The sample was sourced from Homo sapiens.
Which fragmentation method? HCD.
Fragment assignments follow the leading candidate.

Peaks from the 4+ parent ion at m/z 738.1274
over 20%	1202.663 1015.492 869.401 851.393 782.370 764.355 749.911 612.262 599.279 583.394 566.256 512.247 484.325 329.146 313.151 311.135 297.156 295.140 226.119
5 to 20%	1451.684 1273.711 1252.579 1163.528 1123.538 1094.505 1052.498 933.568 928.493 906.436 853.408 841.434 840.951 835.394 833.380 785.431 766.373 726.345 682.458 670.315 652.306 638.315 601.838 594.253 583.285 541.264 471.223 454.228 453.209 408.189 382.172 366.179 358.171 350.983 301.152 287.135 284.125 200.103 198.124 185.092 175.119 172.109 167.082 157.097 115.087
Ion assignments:
mz,ion
175.119,y1 +R
484.325,y4 +PVL
583.394,y5 +V
682.458,y6 +V
933.568,y8 +NH
1202.663,y11 +PGD
601.838,y11++
1273.711,y12 +A
749.911,y14++ +PQ
785.431,y15++ +A
928.493,y18++ +SAQ
329.146,b4
612.262,b7 +PGE
782.370,b9 +GI
869.401,b10 +S
1094.505,b12 +PQ
1252.579,b14 +SA
1451.684,b16 +QA
840.951,y16-NH3++
311.135,b4-H2O
408.189,b5-H2O
594.253,b7-H2O
764.355,b9-H2O
851.393,b10-H2O
1163.528,b13-H2O
301.152,a4
157.097,internal PS-CO
167.082,internal PS-H2O
172.109,internal AQ-CO
185.092,internal PS
198.124,internal PQ-CO
200.103,internal AQ
226.119,internal PQ
284.125,internal PGE
287.135,internal QSA
295.140,internal SPQ-H2O
297.156,internal QAP
313.151,internal SPQ
358.171,internal SAQA
454.228,internal PGEGI
512.247,internal PQSAQ
541.264,internal PGEGIS
566.256,internal PQAPGD
583.285,internal PQSAQA
Hits:
1. SGPSPGEGISPQSAQAPQAPGDNHVVPVLR [very strong]
Modifications: none | Elemental formula: C126H201N39O43 | Monoisotopic mass: 2948.4740 Da | Precursor error: +2.2 ppm | Matched intensity: 82% | Bonds covered: 15 of 29 | Protein's organism: Homo sapiens | Observed mass: 2948.480 Da | Residues whose order the peaks leave open: S1-S4, P5-E7, G8-I9, P11-Q12, S13-A14, P17-Q18, P20-D22, N23-H24, P27-L29